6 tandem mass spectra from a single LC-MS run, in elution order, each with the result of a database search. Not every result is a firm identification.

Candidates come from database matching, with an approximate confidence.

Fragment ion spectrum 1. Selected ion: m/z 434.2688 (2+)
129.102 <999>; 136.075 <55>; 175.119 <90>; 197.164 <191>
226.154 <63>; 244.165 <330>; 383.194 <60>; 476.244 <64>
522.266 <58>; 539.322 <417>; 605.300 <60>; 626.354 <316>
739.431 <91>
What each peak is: 244.165 [y2 +PK], 539.322 [y5 +PPT], 626.354 [y6 +S], 739.431 [y7 +I], 129.102 [y1-H2O], 226.154 [y2-H2O], 383.194 [internal SPPT]
Best match: KISPPTPK
Conf.: 0.99
PTMs: none; Formula: C40H70N10O11; Calculated monoisotopic mass: 866.5226 Da; Mass error: +0.6 ppm

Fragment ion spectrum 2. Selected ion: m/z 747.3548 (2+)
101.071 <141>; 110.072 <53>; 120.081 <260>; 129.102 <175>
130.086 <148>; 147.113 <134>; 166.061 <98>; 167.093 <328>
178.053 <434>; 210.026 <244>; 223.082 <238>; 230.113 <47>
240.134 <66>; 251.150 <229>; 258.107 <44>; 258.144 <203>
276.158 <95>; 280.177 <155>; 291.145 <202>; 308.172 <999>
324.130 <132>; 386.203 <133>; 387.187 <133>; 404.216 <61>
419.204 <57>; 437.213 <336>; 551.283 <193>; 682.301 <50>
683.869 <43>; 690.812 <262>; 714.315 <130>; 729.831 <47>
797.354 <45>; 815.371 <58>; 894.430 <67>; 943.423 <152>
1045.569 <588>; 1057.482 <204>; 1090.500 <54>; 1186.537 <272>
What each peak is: 147.113 [y1 +K], 276.158 [y2 +E], 404.216 [y3 +Q], 551.283 [y4 +F], 894.430 [y7 +NTQ], 1057.482 [y8 +Y], 1186.537 [y9 +E], 308.172 [b2 +[Carbamidomethyl]-LH], 437.213 [b3 +E], 714.315 [b5 +YN], 815.371 [b6 +T], 943.423 [b7 +Q], 1090.500 [b8 +F], 129.102 [y1-H2O], 130.086 [y1-NH3], 258.144 [y2-H2O], 386.203 [y3-H2O], 387.187 [y3-NH3], 419.204 [b3-H2O], 797.354 [b6-H2O], 280.177 [a2], 230.113 [internal TQ], 258.107 [internal QE], 101.071 [imm Q], 110.072 [imm H], 120.081 [imm F]
Best match: [Carbamidomethyl]-LHEYNTQFQEK
Conf.: 0.40
Other possibilities: LH[Carbamidomethyl]EYNTQFQEK (confidence 0.35)

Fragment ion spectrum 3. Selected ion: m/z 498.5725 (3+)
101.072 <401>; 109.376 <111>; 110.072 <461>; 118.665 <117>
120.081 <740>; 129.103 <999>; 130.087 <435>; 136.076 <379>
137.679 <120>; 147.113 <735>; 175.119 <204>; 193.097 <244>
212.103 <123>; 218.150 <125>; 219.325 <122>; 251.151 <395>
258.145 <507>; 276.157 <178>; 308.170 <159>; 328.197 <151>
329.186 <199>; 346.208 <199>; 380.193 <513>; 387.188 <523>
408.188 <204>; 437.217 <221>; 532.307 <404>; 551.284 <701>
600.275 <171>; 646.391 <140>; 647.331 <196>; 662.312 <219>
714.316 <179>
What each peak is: 147.113 [y1 +K], 276.157 [y2 +E], 551.284 [y4 +FQ], 662.312 [y10²⁺], 308.170 [b2 +[Carbamidomethyl]-LH], 437.217 [b3 +E], 600.275 [b4 +Y], 714.316 [b5 +N], 408.188 [b6²⁺ +T], 129.103 [y1-H2O], 130.087 [y1-NH3], 258.145 [y2-H2O], 387.188 [y3-NH3], 101.072 [imm Q], 110.072 [imm H], 120.081 [imm F], 136.076 [imm Y]
Best match: [Carbamidomethyl]-LHEYNTQFQEK
Conf.: 0.50

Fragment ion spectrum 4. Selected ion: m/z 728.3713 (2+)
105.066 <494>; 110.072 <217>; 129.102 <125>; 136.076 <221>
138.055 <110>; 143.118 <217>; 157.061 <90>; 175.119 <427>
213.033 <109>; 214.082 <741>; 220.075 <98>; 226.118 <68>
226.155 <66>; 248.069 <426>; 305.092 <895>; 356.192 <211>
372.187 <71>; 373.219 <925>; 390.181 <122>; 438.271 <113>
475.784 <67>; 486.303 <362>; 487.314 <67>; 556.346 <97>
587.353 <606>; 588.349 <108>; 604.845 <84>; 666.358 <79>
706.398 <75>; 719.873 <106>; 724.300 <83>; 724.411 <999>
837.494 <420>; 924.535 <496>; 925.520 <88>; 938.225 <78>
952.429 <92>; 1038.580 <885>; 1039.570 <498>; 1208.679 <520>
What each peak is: 175.119 [y1 +R], 373.219 [y3 +PT], 486.303 [y4 +L], 587.353 [y5 +T], 724.411 [y6 +H], 837.494 [y7 +L], 924.535 [y8 +S], 1038.580 [y9 +N], 1208.679 [y11 +GI], 604.845 [y11²⁺], 248.069 [b2 +SC[Carbamidomethyl]], 305.092 [b3 +G], 356.192 [y3-NH3], 706.398 [y6-H2O], 952.429 [b9-H2O], 220.075 [a2], 372.187 [internal GINS], 110.072 [imm H]
Best match: SC[Carbamidomethyl]GINSLHTLPTR
Conf.: 0.99
PTMs: carbamidomethylation on C2; Formula: C60H102N20O20S; Calculated monoisotopic mass: 1454.7300 Da; Mass error: -1.3 ppm; Peptide ends: one end was not made by the enzyme

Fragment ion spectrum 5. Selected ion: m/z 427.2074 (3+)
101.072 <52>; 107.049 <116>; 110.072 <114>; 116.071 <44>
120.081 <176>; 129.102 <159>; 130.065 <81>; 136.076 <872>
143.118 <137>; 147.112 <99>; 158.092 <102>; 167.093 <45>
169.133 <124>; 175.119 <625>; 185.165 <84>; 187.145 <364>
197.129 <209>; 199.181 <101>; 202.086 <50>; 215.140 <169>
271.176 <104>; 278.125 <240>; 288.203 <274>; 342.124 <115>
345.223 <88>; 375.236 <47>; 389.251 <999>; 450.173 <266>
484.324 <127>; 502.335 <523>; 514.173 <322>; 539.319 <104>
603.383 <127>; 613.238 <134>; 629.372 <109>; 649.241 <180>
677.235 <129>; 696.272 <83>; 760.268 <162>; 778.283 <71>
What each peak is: 175.119 [y1 +R], 288.203 [y2 +L], 389.251 [y3 +T], 502.335 [y4 +L], 603.383 [y5 +T], 342.124 [b2 +[Carbamidomethyl]-M[Oxidation]H], 514.173 [b4 +GD], 677.235 [b5 +Y], 778.283 [b6 +T], 158.092 [y1-NH3], 271.176 [y2-NH3], 484.324 [y4-H2O], 278.125 [b2-CH4SO], 450.173 [b4-CH4SO], 613.238 [b5-CH4SO], 760.268 [b6-H2O], 649.241 [a5], 187.145 [internal TL-CO], 197.129 [internal TL-H2O], 215.140 [internal TL], 110.072 [imm H], 136.076 [imm Y]
Best match: [Carbamidomethyl]-M[Oxidation]HGDYTLTLR
Conf.: 0.70

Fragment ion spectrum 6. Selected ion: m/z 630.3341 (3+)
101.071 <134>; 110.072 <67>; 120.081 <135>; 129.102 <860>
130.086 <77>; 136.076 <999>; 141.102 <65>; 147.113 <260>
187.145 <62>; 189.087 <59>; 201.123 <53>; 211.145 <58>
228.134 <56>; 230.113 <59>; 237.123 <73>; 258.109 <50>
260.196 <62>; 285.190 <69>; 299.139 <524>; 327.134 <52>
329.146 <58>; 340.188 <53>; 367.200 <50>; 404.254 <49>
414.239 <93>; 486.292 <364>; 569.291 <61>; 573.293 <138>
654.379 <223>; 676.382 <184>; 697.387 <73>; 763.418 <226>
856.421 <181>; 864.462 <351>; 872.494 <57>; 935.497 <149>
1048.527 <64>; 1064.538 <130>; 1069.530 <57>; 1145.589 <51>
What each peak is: 147.113 [y1 +K], 260.196 [y2 +L], 187.145 [y3²⁺ +I], 676.382 [y6 +TSD], 763.418 [y7 +S], 864.462 [y8 +T], 935.497 [y9 +A], 1064.538 [y10 +E], 285.190 [b2 +[Carbamidomethyl]-VK], 414.239 [b3 +E], 697.387 [b6 +PSV], 130.086 [y1-NH3], 340.188 [b6-H2O²⁺], 129.102 [a1], 189.087 [internal TS], 228.134 [internal VQ], 230.113 [internal QE-CO], 258.109 [internal QE], 329.146 [internal QEA], 101.071 [imm Q]
Best match: [Carbamidomethyl]-VKEPSVQEATSTSDILK
Conf.: 0.70

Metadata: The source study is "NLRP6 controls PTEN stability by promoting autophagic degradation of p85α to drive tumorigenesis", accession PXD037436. Derived from Homo sapiens. Sample conditions: treatment: Flag-p85α plasmid transfection; extract: anti-Flag immunoprecipitation, SDS-PAGE in-gel digest. The peptides result from digestion with trypsin. Fragmentation by HCD; spectra measured on Q Exactive.